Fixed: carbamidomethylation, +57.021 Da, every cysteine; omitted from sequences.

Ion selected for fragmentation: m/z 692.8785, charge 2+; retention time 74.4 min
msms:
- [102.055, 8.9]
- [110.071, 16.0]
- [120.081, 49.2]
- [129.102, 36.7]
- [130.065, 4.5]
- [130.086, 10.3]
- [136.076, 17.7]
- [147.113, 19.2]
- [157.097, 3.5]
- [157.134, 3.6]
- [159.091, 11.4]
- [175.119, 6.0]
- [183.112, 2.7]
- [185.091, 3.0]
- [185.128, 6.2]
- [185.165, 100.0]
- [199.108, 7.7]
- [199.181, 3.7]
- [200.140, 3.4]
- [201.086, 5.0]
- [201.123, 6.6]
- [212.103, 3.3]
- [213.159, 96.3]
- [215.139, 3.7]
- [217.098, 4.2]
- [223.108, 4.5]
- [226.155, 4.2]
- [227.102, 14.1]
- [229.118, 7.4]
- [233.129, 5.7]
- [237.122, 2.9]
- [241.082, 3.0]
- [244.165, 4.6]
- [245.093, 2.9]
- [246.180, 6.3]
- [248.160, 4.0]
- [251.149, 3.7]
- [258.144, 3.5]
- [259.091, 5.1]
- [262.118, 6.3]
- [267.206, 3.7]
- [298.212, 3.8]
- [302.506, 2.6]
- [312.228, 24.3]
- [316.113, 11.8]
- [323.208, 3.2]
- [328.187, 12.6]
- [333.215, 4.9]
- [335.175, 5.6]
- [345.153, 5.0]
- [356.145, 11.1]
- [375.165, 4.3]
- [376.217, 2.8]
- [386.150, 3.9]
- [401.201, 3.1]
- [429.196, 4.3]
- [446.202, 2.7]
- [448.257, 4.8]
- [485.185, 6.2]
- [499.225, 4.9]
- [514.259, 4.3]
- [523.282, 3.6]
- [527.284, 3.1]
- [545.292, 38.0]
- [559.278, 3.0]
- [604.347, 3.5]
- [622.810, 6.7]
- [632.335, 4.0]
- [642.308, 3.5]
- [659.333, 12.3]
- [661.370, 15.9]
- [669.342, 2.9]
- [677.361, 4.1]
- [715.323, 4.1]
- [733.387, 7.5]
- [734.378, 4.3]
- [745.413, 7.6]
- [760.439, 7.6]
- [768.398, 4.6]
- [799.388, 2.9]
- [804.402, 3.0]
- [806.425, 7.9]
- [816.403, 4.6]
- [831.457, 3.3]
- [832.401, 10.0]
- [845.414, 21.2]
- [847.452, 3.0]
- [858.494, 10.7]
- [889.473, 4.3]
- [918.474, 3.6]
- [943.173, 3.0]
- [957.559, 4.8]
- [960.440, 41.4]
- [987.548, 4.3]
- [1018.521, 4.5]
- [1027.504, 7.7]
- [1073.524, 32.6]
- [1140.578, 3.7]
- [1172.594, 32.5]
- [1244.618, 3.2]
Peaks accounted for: 147.11 [y1], 246.18 [y2], 333.22 [y3], 545.29 [y5], 659.33 [y6], 845.41 [y7], 960.44 [y8], 1073.52 [y9], 1172.59 [y10], 213.16 [b2], 312.23 [b3], 129.10 [y1-H2O], 130.09 [y1-NH3], 527.28 [y5-H2O], 642.31 [y6-NH3], 185.17 [a2], 201.12 [int ID-CO], 212.10 [int NP], 229.12 [int ID], 328.19 [int VID], 159.09 [imm W]
Proposed peptide: VIVIDWNPDSVK
Match confidence: high
Calculated monoisotopic mass: 1383.7398 Da; Error: +1.9 ppm; Matched intensity: 53%; Bonds covered: 9 of 11; Residues the ladder does not order: V1-I2, P8-D9
Probable second peptide in the scan: AEDLVLGDVVEVK/2 at m/z 693.38, with 201.09 [b2], 316.11 [b3], 429.20 [b4], 858.49 [y8], 957.56 [y9], 1140.58 [b11]

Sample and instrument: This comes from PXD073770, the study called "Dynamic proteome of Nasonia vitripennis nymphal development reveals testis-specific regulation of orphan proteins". Species: Nasonia vitripennis. The protease here was trypsin. Tandem mass spectra were obtained on Q Exactive HF.